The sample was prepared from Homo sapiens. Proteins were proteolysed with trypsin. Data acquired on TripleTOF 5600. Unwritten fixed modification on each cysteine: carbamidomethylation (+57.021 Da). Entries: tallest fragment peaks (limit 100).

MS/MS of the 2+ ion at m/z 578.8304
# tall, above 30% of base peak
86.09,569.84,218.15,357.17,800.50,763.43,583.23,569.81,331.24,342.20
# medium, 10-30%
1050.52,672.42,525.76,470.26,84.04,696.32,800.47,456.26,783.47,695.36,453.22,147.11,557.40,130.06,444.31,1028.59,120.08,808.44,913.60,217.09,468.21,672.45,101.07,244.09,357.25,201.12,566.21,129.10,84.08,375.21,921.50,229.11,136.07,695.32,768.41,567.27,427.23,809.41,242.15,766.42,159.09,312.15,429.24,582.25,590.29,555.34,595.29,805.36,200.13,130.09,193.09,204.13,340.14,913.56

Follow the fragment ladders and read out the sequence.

Neutral precursor mass: 1155.646 Da, from m/z 578.8304 at charge 2+.

Starting from water plus a proton (19.018), the y series reads from the C-terminus:
y1 147.11: +128.09 = K
y2 218.15: +71.04 = A
y3 331.24: +113.09 = L/I
y4 444.31: +113.07 = L/I
y5 557.40: +113.09 = L/I
y6 672.42: +115.02 = D
y7 800.47: +128.05 = Q
y8 913.56: +113.09 = L/I
y9 1028.59: +115.03 = D
From the end of the y ladder to the whole peptide (MH+): 128.06 = Q

b series, N-terminal end first, starting from the mass of a proton (1.007):
b2 244.09: +243.08 = a gap that may be D + Q, or E + N, or G + W (this step gives no order)
b3 357.17: +113.08 = L/I

The peptide in the match is QDLQDLLIAK, at 1155.650 Da by calculation. The masses do not tell L from I, so that choice is not read from the ladders.

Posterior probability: 0.99
Labelled peaks: 147.11 (y1), 218.15 (y2), 331.24 (y3), 444.31 (y4), 557.40 (y5), 672.42 (y6), 800.47 (y7), 913.56 (y8), 1028.59 (y9), 244.09 (b2), 357.17 (b3), 130.09 (y1-NH3), 201.12 (y2-NH3), 783.47 (y7-NH3), 468.21 (b4-NH3), 582.25 (b5-H2O), 583.23 (b5-NH3), 695.32 (b6-H2O), 696.32 (b6-NH3), 809.41 (b7-NH3), 921.50 (b8-H2O), 101.07 (a1), 569.84 (prec-H2O++), 229.11 (DL internal), 242.15 (LQ internal), 470.26 (LQDL internal), 84.04 (Imm-Q-NH3), 84.08 (Imm-K-NH3), 86.09 (Imm-L/I)